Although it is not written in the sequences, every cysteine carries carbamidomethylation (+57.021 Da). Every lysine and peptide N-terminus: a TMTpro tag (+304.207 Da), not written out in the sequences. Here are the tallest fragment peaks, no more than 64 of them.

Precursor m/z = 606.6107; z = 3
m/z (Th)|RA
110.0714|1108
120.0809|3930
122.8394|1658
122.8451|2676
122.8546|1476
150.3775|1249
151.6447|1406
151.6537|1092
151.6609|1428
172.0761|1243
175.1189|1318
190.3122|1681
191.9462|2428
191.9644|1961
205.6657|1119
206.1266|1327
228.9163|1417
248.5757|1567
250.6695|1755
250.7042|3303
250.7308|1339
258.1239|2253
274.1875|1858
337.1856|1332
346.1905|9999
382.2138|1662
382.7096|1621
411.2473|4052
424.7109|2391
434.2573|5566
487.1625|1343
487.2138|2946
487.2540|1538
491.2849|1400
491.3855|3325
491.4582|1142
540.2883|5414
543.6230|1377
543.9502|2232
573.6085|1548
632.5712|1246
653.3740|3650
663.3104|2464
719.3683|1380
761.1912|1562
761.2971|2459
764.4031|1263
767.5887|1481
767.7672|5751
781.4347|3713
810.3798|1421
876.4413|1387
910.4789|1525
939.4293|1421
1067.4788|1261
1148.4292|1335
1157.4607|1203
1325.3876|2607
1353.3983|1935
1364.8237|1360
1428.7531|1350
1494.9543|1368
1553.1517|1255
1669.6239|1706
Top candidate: ECS[Phospho]FEQLEHVR (confidence 0.99)
Modifications: phosphorylation on S3 | Chemical formula: C68[13C]7H118N19[15N]2O27PS | Theoretical neutral mass: 1816.8140 Da | Mass error: -2.0 ppm | Backbone bonds with an ion: 8 of 10 | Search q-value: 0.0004 | From protein: Coiled-coil domain-containing protein 28B (Ccdc28b, Q8CEG5) | Species: Mus musculus | Neutral mass: 1816.810 Da | Order taken from the database: C2-F4
Matched peaks: 110.0714 H immonium | 120.0809 F immonium | 175.1189 y1 | 206.1266 y3^2 | 274.1875 y2 | 382.2138 y6-H2O^2 | 382.7096 y6-NH3^2 | 411.2473 y3 | 434.2573 b1 | 540.2883 y4 | 653.3740 y5 | 663.3104 b3-H3PO4 | 764.4031 y6-NH3 | 781.4347 y6 | 810.3798 b4-H3PO4 | 910.4789 y7 | 939.4293 b5-H3PO4 | 1067.4788 b6-H3PO4 | 1148.4292 b6-NH3

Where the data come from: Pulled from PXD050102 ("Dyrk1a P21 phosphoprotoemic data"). The sample under study is from Mus musculus. The study characterises knock-in mice carrying a human autism-linked Dyrk1a frameshift mutation (I48K) and tests whether early chronic lithium treatment rescues their phenotypes. Whole-brain phospho-proteomes were compared between wild-type and mutant mice, vehicle- or lithium-treated, at postnatal day 21. Only two fraction runs are deposited, so each run likely holds several conditions. Whole brains snap-frozen, trypsin-digested, fractionated by solid-phase extraction; phosphopeptides enriched by site-specific antibody immunoaffinity (protein A beads); LC-MS/MS on Orbitrap Fusion. Recorded for this sample: material: whole brain; time: postnatal day 21; extract: phosphopeptide immunoaffinity enrichment. Protease for the digest: trypsin. Instrument: Orbitrap Fusion (fragmentation by HCD).